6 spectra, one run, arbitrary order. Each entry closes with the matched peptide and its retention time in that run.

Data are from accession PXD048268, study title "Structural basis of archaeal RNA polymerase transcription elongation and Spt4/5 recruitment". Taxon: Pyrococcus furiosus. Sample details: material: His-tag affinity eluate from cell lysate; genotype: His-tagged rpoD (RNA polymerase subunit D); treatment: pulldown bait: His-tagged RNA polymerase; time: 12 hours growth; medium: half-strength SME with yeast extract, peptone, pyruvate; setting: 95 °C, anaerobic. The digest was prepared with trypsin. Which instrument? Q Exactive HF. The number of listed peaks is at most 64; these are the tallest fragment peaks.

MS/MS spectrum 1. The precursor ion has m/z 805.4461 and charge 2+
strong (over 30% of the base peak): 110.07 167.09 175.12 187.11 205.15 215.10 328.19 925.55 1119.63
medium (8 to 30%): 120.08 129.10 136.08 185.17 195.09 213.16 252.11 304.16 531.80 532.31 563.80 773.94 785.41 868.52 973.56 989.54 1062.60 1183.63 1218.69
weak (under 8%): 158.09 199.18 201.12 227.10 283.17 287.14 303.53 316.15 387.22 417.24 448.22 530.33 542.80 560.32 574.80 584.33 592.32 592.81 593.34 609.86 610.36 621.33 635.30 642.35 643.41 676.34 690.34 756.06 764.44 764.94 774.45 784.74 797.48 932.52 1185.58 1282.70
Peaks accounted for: 175.12 is y1 | 304.16 is y2 | 417.24 is y3 | 530.33 is y4 | 643.41 is y5 | 932.52 is y8 | 989.54 is y9 | 563.80 is y10^2 | 1183.63 is y11 | 592.32 is y11^2 | 1282.70 is y12 | 215.10 is b2 | 328.19 is b3 | 621.33 is b6 | 158.09 is y1-NH3 | 287.14 is y2-NH3 | 797.48 is y7-CH4SO | 868.52 is y8-CH4SO | 925.55 is y9-CH4SO | 1062.60 is y10-CH4SO | 531.80 is y10-CH4SO^2 | 1119.63 is y11-CH4SO | 560.32 is y11-CH4SO^2 | 1218.69 is y12-CH4SO | 187.11 is a2 | 593.34 is a6 | 167.09 is GH-CO internal | 185.17 is VL-CO internal | 195.09 is GH internal | 213.16 is VL internal | 252.11 is GHG internal | 110.07 is imm H | 532.31 is y10-CH4SO^2 13C
Peptide call: DVLVGHGAAM(ox)LLIER
Posterior probability: 99%
Other contenders: none close
RT (min): 40.4

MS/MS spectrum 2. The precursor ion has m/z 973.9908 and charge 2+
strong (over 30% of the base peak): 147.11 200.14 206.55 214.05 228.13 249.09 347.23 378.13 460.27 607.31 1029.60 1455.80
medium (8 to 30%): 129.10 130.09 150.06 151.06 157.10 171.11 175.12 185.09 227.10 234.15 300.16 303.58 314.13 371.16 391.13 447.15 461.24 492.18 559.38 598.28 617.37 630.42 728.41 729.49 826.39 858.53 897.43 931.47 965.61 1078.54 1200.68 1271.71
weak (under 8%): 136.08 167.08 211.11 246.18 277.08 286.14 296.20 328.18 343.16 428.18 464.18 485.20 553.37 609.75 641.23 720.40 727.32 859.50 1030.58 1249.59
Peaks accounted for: 147.11 is y1 | 246.18 is y2 | 347.23 is y3 | 559.38 is y5 | 630.42 is y6 | 729.49 is y7 | 858.53 is y8 | 1200.68 is y11 | 1271.71 is y12 | 1455.80 is y14 | 728.41 is y14^2 | 249.09 is b2 | 378.13 is b3 | 492.18 is b4 | 129.10 is y1-H2O | 130.09 is y1-NH3 | 185.09 is b2-CH4SO | 314.13 is b3-CH4SO | 428.18 is b4-CH4SO | 464.18 is a4 | 300.16 is EVA internal | 343.16 is DNI internal | 391.13 is M(ox)EN internal | 485.20 is PSADN internal | 598.28 is PSADNI internal
Peptide call: TM(ox)ENPSADNIEVAVITVK
Posterior probability: 99%
Other contenders: none close
RT (min): 37.3

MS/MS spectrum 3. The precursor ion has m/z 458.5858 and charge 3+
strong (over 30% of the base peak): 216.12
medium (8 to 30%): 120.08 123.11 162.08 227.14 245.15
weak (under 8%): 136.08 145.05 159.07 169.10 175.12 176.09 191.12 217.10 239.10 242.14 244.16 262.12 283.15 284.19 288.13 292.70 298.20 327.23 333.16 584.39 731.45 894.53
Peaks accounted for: 175.12 is y1 | 584.39 is y5 | 292.70 is y5^2 | 894.53 is y7 | 262.12 is b2 | 333.16 is b3 | 284.19 is y5-NH3^2 | 120.08 is imm F | 136.08 is imm Y
Peptide call: FNAFYFPALKR
Posterior probability: 99%
Other contenders: none close
RT (min): 41.0

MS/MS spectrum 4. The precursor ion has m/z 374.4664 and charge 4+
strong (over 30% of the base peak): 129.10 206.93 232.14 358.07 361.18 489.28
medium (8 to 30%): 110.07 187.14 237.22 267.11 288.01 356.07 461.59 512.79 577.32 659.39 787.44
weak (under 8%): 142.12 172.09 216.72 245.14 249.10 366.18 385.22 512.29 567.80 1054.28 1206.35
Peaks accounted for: 232.14 is y2 | 361.18 is y3 | 489.28 is y4 | 245.14 is y4^2 | 659.39 is y6 | 512.29 is y9^2 | 172.09 is y3-H2O^2 | 385.22 is y7-H2O^2 | 567.80 is y10-H2O^2 | 187.14 is a2 | 366.18 is EHV internal | 110.07 is imm H
Peptide call: LTKEHVQAVKEGR
Posterior probability: 99%
Other contenders: none close
RT (min): 12.6

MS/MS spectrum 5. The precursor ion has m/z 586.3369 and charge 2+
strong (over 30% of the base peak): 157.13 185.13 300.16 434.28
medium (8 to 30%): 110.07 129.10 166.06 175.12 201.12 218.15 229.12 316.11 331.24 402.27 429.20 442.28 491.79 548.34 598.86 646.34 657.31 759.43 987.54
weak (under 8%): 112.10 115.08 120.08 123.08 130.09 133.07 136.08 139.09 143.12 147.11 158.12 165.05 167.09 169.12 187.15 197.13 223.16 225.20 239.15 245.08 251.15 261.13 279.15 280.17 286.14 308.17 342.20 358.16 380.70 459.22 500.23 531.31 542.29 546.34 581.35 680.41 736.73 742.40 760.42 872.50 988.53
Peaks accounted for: 147.11 is y1 | 218.15 is y2 | 331.24 is y3 | 402.27 is y4 | 531.31 is y5 | 646.34 is y6 | 759.43 is y7 | 872.50 is y8 | 987.54 is y9 | 185.13 is b2 | 300.16 is b3 | 129.10 is y1-H2O | 130.09 is y1-NH3 | 742.40 is y7-NH3 | 157.13 is a2 | 229.12 is ID internal | 245.08 is DE internal | 316.11 is DEA internal | 342.20 is IDL internal | 358.16 is LDE internal | 429.20 is LDEA internal
Peptide call: AIDLLDEALAK
Posterior probability: 99%
Other contenders: none close
RT (min): 41.7

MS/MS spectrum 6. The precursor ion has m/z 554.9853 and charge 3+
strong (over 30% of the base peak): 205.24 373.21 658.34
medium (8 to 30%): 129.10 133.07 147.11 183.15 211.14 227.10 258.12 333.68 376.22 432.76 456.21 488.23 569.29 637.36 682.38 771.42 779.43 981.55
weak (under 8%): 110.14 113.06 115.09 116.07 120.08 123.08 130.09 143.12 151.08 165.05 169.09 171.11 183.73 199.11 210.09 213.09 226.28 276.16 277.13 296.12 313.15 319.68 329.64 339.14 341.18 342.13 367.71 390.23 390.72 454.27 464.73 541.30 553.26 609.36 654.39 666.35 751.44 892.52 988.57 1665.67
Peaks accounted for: 147.11 is y1 | 276.16 is y2 | 373.21 is y3 | 488.23 is y4 | 658.34 is y6 | 771.42 is y7 | 981.55 is y9 | 211.14 is b2 | 454.27 is b4 | 569.29 is b5 | 682.38 is b6 | 779.43 is b7 | 892.52 is b8 | 129.10 is y1-H2O | 130.09 is y1-NH3 | 988.57 is b9-NH3 | 637.36 is b12-NH3^2 | 183.15 is a2 | 541.30 is a5 | 654.39 is a6 | 751.44 is a7 | 143.12 is LG-CO internal | 171.11 is LG internal | 199.11 is PE-CO internal | 213.09 is PD internal | 227.10 is PE internal | 341.18 is PDK internal | 342.13 is DPE internal | 456.21 is PDKD internal | 609.36 is PLLGLD internal | 666.35 is PDKDLP internal
Peptide call: IPDKDLPLLGLDPEK
Posterior probability: 99%
Other contenders: none close
RT (min): 43.2